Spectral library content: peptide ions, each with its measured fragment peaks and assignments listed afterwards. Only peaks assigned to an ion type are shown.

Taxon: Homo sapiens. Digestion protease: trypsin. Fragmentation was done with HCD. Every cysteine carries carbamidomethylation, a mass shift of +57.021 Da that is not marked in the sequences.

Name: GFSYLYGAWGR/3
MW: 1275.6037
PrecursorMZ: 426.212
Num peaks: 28
120.082 56 F immonium
136.077 100 Y immonium
158.094 6 y1-NH3
159.093 31 W immonium
175.120 14 y1
177.103 48 a2
187.088 2 b2-H2O
201.102 12 y3-NH3²⁺
205.099 15 b2
215.115 5 y2-NH3
221.094 6 internal YG
223.109 41 internal SY-CO
232.142 23 y2
249.162 10 internal YL-CO
251.105 24 internal SY
274.120 11 b3-H2O
277.156 2 internal YL
292.131 12 b3
346.179 2 internal SYL-H2O
364.188 3 internal SYL
401.196 10 y3-NH3
418.223 49 y3
437.188 5 b4-H2O
489.260 20 y4
546.283 82 y5
550.274 4 b5-H2O
709.346 40 y6
822.429 14 y7
Assignment confidence: 0.99